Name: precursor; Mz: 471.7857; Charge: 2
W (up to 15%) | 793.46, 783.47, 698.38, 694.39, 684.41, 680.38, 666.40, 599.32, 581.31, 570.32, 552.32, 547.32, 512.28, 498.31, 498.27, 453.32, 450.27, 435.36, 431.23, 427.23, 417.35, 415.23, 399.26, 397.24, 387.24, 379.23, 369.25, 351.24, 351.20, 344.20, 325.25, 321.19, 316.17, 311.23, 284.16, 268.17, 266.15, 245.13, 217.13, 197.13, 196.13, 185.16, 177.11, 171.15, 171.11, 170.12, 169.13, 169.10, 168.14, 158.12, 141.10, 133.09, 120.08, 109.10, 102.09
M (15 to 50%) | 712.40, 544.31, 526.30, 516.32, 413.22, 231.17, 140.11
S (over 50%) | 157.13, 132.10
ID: FPVSIPAVL, probability 0.99
Formula: C47H75N9O11; Monoisotopic mass: 941.5586 Da; Precursor error: -1.9 ppm; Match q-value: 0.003; Source protein: Transmembrane protein 18 (TMEM18, Q96B42); Position in protein: 10-18; Taxon: Homo sapiens; Neutral mass: 941.557 Da; Order not fixed by the main ion series: F1-P2, P6-A7
Matched peaks:
132.10  y1
231.17  y2
399.26  y4
245.13  b2
344.20  b3
431.23  b4
544.31  b5
712.40  b7
413.22  b4-18
526.30  b5-18
694.39  b7-18
793.46  b8-18
217.13  a2
516.32  a5
684.41  a7
141.10  internal PA-28
169.10  internal PA
169.13  internal PV-28
171.11  internal AV
197.13  internal PV
266.15  internal PVS-18
268.17  internal PAV
284.16  internal PVS
397.24  internal PVSI
120.08  F immonium

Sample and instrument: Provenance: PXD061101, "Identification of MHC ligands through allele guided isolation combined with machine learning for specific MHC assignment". Origin (species): Homo sapiens. Recorded for this sample: strain: LP-1; material: cell line MHC class I immunopeptides; extract: 50% acetonitrile C18 elution. Prep note: protease digestion skipped. Recorded with HCD fragmentation (instrument: Q Exactive).